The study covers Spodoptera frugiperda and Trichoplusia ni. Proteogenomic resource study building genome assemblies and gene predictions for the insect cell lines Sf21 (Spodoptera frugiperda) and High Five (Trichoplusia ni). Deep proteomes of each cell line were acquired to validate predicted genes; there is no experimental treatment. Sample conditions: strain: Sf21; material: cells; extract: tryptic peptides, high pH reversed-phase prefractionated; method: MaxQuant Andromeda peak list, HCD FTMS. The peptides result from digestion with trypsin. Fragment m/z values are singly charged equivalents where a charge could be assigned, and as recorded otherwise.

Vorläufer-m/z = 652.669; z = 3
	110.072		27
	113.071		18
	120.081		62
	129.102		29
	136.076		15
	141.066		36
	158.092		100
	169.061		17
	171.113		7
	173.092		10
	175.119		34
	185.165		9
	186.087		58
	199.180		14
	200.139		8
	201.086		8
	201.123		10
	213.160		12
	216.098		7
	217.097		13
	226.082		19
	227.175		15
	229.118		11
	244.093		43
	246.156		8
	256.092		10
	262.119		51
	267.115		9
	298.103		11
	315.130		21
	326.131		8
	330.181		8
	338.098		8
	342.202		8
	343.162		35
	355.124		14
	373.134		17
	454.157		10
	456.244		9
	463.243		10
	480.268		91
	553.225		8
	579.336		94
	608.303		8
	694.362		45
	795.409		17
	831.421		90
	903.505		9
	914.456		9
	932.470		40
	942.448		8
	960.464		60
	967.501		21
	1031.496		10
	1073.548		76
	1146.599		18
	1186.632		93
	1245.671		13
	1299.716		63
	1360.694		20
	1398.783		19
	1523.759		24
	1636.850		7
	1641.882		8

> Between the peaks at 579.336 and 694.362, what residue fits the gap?
The peaks are 115.026 apart, matching aspartate (D) with residue mass 115.027.

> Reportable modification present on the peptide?
The answer is no.

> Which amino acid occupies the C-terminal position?
Arginine, i.e. R.

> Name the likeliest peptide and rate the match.
NAENEVILLEHDVPHAR
Probability correct: 99%

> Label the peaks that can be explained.
158.092: a2
579.336: y5
1186.632: y10
480.268: y4
831.421: y7
1073.548: y9
1299.716: y11
960.464: y8
186.087: b2
694.362: y6
244.093: EN internal
343.162: NEV internal
175.119: y1
110.072: imm. H
315.130: b3
1398.783: y12
226.082: EN-H2O internal
373.134: ENE internal
169.061: b2-NH3
227.175: IL internal
355.124: ENE-H2O internal
199.180: IL-CO internal
213.160: VI internal
229.118: EV internal
298.103: b3-NH3
201.123: EV-CO internal
173.092: AE-CO internal
463.243: y4-NH3
456.244: NEVI internal
185.165: VI-CO internal
201.086: AE internal
1641.882: y14
942.448: y8-H2O
342.202: EVI internal
246.156: y2
216.098: EN-CO internal